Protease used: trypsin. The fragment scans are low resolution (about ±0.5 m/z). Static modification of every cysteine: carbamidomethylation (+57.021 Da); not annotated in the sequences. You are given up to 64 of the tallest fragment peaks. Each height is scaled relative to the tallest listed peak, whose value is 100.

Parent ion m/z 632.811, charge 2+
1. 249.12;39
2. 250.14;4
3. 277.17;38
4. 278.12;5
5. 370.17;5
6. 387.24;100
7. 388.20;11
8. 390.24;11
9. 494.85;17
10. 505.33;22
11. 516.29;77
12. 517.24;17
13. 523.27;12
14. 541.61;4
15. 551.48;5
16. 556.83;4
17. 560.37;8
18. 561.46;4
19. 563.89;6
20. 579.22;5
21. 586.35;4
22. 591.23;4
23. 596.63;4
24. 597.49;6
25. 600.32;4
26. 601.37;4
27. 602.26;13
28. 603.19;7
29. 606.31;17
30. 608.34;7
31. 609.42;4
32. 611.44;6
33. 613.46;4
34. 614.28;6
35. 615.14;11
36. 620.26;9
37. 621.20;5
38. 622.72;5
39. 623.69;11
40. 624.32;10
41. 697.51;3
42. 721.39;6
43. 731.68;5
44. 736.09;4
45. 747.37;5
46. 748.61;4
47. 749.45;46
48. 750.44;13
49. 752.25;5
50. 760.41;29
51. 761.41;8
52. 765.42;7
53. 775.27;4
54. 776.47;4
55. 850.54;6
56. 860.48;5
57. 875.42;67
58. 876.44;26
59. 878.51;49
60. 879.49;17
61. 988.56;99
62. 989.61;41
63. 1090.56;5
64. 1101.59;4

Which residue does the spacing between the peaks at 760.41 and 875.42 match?
Observed 115.01, residue mass 115.03, matched to aspartate (D).

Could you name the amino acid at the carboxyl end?
Arginine, i.e. R.

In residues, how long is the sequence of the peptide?
A total of 10 residues.

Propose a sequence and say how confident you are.
1. YLLDMLEPDR - 0.99

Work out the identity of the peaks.
ion	m/z
y3	387.24
y4	516.29
y6	760.41
y7	875.42
y8	988.56
y8^2	494.85
y9	1101.59
y9^2	551.48
b2	277.17
b3	390.24
b4	505.33
b6	749.45
b7	878.51
b9	1090.56
y3-17	370.17
y5-18	611.44
b7-18	860.48
a2	249.12
a5	608.34
p-18^2	623.69
y3 isotope	388.20
y4 isotope	517.24
b6 isotope	750.44
y6 isotope	761.41
y7 isotope	876.44
b7 isotope	879.49
y8 isotope	989.61